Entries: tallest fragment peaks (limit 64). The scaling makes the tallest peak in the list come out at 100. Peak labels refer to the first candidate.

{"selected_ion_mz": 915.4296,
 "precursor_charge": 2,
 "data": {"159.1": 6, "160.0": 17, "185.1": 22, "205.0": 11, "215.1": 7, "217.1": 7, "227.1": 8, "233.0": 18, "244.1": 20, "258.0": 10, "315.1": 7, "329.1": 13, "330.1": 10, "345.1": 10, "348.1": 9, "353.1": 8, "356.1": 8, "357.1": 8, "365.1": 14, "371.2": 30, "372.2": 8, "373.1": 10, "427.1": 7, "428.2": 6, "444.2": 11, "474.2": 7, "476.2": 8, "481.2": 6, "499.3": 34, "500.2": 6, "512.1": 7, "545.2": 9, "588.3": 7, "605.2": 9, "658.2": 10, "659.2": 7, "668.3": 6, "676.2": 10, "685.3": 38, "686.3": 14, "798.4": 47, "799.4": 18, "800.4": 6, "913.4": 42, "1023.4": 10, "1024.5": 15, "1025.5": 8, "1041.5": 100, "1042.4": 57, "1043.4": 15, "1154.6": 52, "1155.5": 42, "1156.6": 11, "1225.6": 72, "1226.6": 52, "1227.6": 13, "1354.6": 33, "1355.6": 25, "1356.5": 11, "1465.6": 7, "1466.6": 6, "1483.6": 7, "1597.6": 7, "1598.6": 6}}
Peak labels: 185.1 [y1] | 371.2 [y2] | 499.3 [y3] | 685.3 [y4] | 798.4 [y5] | 913.4 [y6] | 1041.5 [y7] | 1154.6 [y8] | 1225.6 [y9] | 1354.6 [y10] | 1597.6 [y12] | 233.0 [b2] | 348.1 [b3] | 476.2 [b4] | 605.2 [b5] | 676.2 [b6] | 353.1 [y2-H2O] | 481.2 [y3-H2O] | 668.3 [y4-NH3] | 1023.4 [y7-H2O] | 1024.5 [y7-NH3] | 512.1 [y7-H2O^2] | 1465.6 [y11-NH3] | 215.1 [b2-H2O] | 588.3 [b5-NH3] | 658.2 [b6-H2O] | 205.0 [a2] | 159.1 [imm W] | 372.2 [y2 13C] | 500.2 [y3 13C] | 686.3 [y4 13C] | 799.4 [y5 13C] | 1025.5 [y7-NH3 13C] | 1042.4 [y7 13C] | 1155.5 [y8 13C] | 1226.6 [y9 13C] | 1355.6 [y10 13C] | 1466.6 [y11-NH3 13C] | 1598.6 [y12 13C]
Rank 1: MTDQEAIQDLWQWR(+10.01)
Reliability: near certain
Modified residues: a heavy SILAC label on R14; Elemental formula: C74[13C]6H118N18[15N]4O25S; Precursor mass error: +0.3 ppm; Species: Homo sapiens; Stretches of unproven order: M1-T2

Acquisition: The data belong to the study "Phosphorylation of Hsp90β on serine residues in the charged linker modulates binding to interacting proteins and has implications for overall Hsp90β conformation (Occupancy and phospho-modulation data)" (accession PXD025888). Sample source (organism): Homo sapiens. The measurements were made on Orbitrap Fusion. Fragment masses are of low resolution, good to about 0.5 m/z.